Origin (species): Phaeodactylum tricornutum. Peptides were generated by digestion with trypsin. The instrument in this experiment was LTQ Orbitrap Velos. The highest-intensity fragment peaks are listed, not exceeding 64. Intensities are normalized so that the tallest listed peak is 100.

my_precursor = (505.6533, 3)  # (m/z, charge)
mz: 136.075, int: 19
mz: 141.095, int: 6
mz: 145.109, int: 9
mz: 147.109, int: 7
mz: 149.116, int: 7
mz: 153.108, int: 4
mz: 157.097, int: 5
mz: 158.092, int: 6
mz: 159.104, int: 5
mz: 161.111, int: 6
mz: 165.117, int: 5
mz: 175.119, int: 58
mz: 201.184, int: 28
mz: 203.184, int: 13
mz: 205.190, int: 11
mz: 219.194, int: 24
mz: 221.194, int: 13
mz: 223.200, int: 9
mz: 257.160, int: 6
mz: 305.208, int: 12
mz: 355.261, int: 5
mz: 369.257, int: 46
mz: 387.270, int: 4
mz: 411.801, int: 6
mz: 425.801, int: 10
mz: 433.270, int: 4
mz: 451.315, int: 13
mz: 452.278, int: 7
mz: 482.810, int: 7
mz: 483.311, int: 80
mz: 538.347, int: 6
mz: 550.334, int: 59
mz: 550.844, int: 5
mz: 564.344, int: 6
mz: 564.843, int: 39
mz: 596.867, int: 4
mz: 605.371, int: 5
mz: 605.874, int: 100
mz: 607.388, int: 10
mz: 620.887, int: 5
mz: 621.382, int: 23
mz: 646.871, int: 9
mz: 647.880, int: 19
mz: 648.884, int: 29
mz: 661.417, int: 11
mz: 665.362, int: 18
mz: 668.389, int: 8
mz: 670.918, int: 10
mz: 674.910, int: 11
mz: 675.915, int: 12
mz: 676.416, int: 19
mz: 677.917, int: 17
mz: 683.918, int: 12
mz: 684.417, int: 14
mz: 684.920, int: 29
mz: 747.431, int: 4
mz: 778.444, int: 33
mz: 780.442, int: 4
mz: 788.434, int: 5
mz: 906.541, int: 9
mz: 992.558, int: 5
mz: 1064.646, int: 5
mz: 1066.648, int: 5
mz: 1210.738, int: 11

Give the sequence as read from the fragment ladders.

The precursor appears at m/z 505.6533 with charge 3+; its neutral mass is 1513.938 Da.

y fragments, read from the C-terminus, starting with one water and one proton (19.018):
y1 175.119: +156.101 = R
y3 387.270: +212.151 = tentatively L/I + V, order unknown
y4 550.334: +163.064 = Y
y5 665.362: +115.028 = D
y6 778.444: +113.082 = L/I
Between the last y ion and the whole peptide (MH+): 736.50 = K(+304.21) with the terminal +304.21

Putting the steps together: [iTRAQ8plex]-K[iTRAQ8plex]LDY[212.151 Da]R. This is not a full sequence. I and L are not distinguished.

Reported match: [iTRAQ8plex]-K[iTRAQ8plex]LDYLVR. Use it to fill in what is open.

- LV: calculated 212.152, observed 212.151
Peptide mass: 1513.944 Da (calculated).

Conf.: 99%
Peak labels: 175.119 [y1], 387.270 [y3], 550.334 [y4], 665.362 [y5], 778.444 [y6], 369.257 [b1++], 425.801 [b2++], 483.311 [b3++], 564.843 [b4++], 621.382 [b5++], 670.918 [b6++], 158.092 [y1-NH3], 257.160 [y2-NH3], 136.075 [Imm-Y]